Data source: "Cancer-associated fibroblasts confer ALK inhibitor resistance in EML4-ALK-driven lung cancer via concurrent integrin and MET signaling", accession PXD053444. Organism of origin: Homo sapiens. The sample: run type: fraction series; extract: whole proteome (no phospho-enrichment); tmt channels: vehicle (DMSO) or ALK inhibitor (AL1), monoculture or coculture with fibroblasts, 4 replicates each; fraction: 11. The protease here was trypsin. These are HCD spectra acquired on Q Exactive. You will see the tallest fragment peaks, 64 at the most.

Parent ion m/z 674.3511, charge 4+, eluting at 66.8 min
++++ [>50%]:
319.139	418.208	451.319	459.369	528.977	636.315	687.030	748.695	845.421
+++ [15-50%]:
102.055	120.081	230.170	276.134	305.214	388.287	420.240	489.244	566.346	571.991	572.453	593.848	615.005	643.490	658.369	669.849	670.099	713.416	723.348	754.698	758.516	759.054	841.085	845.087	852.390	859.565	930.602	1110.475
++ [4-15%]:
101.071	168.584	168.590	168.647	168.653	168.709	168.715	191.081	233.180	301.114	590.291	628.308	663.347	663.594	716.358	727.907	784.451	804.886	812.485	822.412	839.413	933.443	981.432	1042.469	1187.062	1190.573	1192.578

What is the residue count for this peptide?
Residue count: 17.

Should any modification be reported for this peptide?
The answer is yes: a TMTpro tag on the N-terminus and a TMTpro tag on K17.

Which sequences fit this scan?
1) (tmtpro)-DTDSEEEIREAFRVFDK(tmtpro) (secure, 99%)

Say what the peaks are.
451.319  y1
687.030  y14^3
636.315  b3
528.977  y10^3
748.695  b16^3
120.081  imm(F)
305.214  intact tag
420.240  b1
615.005  y12^3
566.346  y2
852.390  b5
102.055  imm(E)
759.054  y16^3
571.991  y11^3
669.849  prec-18^4
593.848  y7^2
713.416  y3
1110.475  b7
670.099  prec-17^4
658.369  y8^2
723.348  b4
981.432  b6
784.451  y10-17^2
727.907  y9-17^2
628.308  b13^3
933.443  b13-17^2
812.485  y4

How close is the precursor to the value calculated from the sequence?
We calculate m/z 674.3521, so the error is -1.5 ppm.

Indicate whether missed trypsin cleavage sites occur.
Uncut after R9 and R13; total 2.

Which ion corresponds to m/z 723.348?
m/z: 723.348 | Ion: b4 | Description: the first 4 residues (DTDS), charge 1+